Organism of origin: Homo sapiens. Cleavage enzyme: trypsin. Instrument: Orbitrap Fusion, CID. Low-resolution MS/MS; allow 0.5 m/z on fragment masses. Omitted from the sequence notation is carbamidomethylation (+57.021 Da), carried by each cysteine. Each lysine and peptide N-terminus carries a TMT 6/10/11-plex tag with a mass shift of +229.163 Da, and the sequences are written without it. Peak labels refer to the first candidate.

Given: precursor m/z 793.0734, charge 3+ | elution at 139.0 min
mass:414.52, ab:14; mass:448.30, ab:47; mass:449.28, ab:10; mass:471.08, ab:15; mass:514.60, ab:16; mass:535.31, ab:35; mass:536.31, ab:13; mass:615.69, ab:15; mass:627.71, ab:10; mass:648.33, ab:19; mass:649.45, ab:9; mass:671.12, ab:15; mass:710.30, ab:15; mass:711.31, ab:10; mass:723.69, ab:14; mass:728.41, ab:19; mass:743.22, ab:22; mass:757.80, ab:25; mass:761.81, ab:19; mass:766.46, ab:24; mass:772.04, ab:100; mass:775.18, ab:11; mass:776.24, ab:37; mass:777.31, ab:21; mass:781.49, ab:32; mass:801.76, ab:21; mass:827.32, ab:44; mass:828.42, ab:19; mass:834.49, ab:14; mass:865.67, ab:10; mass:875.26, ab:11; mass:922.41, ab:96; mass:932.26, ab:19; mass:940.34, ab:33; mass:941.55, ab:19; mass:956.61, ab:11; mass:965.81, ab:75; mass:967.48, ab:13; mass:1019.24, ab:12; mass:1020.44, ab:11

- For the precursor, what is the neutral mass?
  2376.198 Da, found by subtracting 1.00728 from the m/z and multiplying the difference by 3.

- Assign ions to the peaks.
  - y4, 448.30
- y5, 535.31
- y6, 648.33
- y7, 776.24
- y8, 875.26
- y9, 932.26
- b5, 728.41
- b6, 827.32
- b7, 940.34
- b12(2+), 723.69
- b15(2+), 865.67
- b17(2+), 965.81
- b17-H2O(2+), 956.61
- b5-H2O or y14-H2O(2+), 710.30
- b16(2+) or b7-H2O, 922.41
- y4 iso1, 449.28
- y5 iso1, 536.31
- y6 iso1, 649.45
- y7 iso1, 777.31
- b6 iso1, 828.42

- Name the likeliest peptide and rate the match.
  DLAQAVLSDSESGVQLSGSER - 0.99

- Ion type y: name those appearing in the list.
  y4, y5, y6, y7, y8 and y9.